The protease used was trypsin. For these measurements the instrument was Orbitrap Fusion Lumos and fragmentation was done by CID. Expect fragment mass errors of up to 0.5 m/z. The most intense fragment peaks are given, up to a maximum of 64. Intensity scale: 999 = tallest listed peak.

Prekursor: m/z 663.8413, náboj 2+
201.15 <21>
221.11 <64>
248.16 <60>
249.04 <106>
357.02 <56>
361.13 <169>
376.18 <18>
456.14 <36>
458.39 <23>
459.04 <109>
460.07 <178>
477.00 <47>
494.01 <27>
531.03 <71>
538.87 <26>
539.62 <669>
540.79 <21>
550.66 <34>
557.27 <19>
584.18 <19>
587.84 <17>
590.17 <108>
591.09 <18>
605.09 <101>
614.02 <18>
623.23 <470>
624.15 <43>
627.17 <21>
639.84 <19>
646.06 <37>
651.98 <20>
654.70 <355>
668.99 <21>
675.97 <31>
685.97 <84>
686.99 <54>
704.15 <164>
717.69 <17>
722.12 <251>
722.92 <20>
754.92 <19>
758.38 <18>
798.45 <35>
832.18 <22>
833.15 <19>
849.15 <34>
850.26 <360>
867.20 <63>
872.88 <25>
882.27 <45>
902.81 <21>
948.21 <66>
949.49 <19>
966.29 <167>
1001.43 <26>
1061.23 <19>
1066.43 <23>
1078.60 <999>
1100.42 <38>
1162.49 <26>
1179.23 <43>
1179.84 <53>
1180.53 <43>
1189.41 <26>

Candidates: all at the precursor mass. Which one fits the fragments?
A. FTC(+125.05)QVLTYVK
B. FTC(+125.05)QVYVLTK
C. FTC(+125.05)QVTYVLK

The answer is B, FTC(+125.05)QVYVLTK. Matching b and y ions: 12 for A, 17 for B and 12 for C.

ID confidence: firm
Peak annotations:
| m/z | ion |
|---|---|
| 1078.60 | y8 |
| 539.62 | y8 2+ |
| 623.23 | y5 |
| 850.26 | y7 |
| 654.70 | parent-H2O 2+ |
| 722.12 | y6 |
| 460.07 | y4 |
| 361.13 | y3 |
| 966.29 | b7 |
| 704.15 | b5 |
| 459.04 | b3-H2O |
| 590.17 | y9 2+ |
| 249.04 | b2 |
| 605.09 | b4 |
| 685.97 | b5-H2O |
| 948.21 | b7-H2O |
| 221.11 | a2 |
| 867.20 | b6 |
| 248.16 | y2 |
| 477.00 | b3 |
| 1180.53 | b9 |
| 624.15 | y5 isotope |
| 849.15 | b6-H2O |
| 722.92 | y6 isotope |